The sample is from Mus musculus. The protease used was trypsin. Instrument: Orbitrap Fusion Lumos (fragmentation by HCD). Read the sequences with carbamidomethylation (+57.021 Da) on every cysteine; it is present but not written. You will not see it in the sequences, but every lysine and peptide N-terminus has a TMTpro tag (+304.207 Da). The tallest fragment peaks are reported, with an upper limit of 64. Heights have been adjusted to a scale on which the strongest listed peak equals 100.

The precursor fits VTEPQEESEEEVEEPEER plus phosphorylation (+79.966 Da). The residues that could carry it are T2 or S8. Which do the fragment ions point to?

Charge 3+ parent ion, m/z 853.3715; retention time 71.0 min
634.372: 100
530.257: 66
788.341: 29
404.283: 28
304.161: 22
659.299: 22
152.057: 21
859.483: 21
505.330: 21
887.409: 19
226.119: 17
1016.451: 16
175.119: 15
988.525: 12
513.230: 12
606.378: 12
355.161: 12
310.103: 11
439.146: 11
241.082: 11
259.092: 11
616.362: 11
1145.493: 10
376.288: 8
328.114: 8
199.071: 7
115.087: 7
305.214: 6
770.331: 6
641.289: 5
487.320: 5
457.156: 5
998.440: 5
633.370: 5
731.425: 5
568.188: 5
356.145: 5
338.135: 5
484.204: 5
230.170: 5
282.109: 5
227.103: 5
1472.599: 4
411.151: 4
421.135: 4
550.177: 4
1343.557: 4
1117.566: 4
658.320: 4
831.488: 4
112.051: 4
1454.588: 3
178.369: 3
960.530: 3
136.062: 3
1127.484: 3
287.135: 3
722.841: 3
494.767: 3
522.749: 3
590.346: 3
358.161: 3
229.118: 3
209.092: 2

Supporting ion data: b2 at 505.330, b3 at 634.372 and b5 at 859.483. Fit: S8, not T2. The modified site is S8, giving VTEPQEES[Phospho]EEEVEEPEER.

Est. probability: 0.99
Explained peaks: 175.119 y1; 209.092 int. EP-H2O; 226.119 int. PQ; 227.103 int. EP; 229.118 int. EV; 241.082 int. EE-H2O; 259.092 int. EE; 287.135 y2-NH3; 304.161 y2; 305.214 cleaved tag; 338.135 int. EEP-H2O; 355.161 int. EPQ; 356.145 int. EEP; 358.161 int. EEV; 376.288 a1; 404.283 b1; 484.204 int. EPQE; 487.320 b2-H2O; 505.330 b2; 513.230 y4-NH3; 530.257 y4; 606.378 a3; 616.362 b3-H2O; 634.372 b3; 641.289 y5-H2O; 659.299 y5; 731.425 b4; 770.331 y6-H2O; 788.341 y6; 831.488 a5; 859.483 b5; 887.409 y7; 960.530 a6; 988.525 b6; 998.440 y8-H2O; 1016.451 y8; 1117.566 b7; 1127.484 y9-H2O; 1145.493 y9; 1343.557 y11-H3PO4; 1472.599 y12-H3PO4